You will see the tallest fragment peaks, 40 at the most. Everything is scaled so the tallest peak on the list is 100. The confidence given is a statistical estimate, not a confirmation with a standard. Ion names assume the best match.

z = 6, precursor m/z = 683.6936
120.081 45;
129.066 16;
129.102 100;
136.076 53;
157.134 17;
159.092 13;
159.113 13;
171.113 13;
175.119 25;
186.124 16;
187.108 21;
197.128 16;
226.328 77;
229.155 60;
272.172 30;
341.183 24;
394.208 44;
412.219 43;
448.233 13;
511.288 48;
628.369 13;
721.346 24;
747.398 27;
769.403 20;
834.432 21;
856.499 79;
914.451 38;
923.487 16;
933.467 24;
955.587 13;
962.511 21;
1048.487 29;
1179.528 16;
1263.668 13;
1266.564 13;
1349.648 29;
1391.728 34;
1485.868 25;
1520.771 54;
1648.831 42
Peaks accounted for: 175.119 y(1) +R, 341.183 b(8)(3+), 1263.668 b(10) +EL, 1391.728 b(11) +Q, 1520.771 b(12) +E, 1648.831 b(13) +Q, 412.219 int. AKPD
ID: KIHEEEVRELQEQLAQQQVHVEM(+15.99)DVAKPDLTAALR (low)

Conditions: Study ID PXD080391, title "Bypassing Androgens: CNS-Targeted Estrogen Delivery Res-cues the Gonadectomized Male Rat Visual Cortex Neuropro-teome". Species sampled: Rattus norvegicus. Sample conditions: strain: Brown Norway; material: visual cortex. The proteins had been digested by trypsin. Spectra from Orbitrap Exploris 480.